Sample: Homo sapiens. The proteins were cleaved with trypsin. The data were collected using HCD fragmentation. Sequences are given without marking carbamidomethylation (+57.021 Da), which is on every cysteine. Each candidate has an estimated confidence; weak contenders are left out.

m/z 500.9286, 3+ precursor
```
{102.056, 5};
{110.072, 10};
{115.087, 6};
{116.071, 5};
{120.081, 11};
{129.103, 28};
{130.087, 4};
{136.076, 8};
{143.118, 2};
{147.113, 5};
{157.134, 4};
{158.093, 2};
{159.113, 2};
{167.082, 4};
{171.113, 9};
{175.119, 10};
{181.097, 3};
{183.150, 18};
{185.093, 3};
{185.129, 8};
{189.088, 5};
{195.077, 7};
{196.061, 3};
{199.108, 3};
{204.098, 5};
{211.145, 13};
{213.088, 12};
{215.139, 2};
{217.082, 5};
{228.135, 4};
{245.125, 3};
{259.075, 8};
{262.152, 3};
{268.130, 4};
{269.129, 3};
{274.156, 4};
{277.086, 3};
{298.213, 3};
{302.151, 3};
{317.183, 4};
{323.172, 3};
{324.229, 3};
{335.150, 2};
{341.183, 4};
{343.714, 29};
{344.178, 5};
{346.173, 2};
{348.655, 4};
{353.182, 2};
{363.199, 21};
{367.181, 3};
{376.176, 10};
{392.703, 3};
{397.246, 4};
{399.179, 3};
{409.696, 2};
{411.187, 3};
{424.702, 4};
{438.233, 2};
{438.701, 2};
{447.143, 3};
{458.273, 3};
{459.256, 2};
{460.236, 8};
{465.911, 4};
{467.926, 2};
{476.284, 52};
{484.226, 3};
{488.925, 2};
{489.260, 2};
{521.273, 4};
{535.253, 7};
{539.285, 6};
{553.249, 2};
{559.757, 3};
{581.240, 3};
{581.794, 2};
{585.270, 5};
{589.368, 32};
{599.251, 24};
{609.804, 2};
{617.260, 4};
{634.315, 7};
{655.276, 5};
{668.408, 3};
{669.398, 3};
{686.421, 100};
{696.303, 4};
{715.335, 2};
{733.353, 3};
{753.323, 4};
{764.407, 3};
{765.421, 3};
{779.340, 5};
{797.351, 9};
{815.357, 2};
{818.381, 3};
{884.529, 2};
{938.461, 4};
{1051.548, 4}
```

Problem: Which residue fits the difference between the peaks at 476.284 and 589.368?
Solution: The spacing of 113.084 matches leucine or isoleucine (L/I), whose residue mass is 113.084.

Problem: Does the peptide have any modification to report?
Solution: Yes (oxidation on M2).

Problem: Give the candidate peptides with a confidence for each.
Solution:
  EM[Oxidation]KPDPTPLLTSR | very strong, 99%

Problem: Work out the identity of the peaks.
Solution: y1 175.12, y2 262.15, y3 363.20, y4 476.28, y5 589.37, y6 686.42, y6^2+ 343.71, y8 884.53, b2 277.09, b5 617.26, b7 815.36, y1-NH3 158.09, y2-NH3 245.13, y3-NH3 346.17, y4-H2O 458.27, y4-NH3 459.26, y6-H2O 668.41, y6-NH3 669.40, b2-CH4SO 213.09, b2-H2O 259.08, b3-CH4SO 341.18, b4-CH4SO 438.23, b4-H2O 484.23, b5-H2O 599.25, b6-H2O 696.30, b6-H2O^2+ 348.66, b7-H2O 797.35, b7-H2O^2+ 399.18, a1 102.06, internal PT-CO 171.11, internal PT-H2O 181.10, internal PL-CO 183.15, internal TS 189.09, internal PT 199.11, internal PL 211.15, internal LT 215.14, internal PLL 324.23, internal PDPT 411.19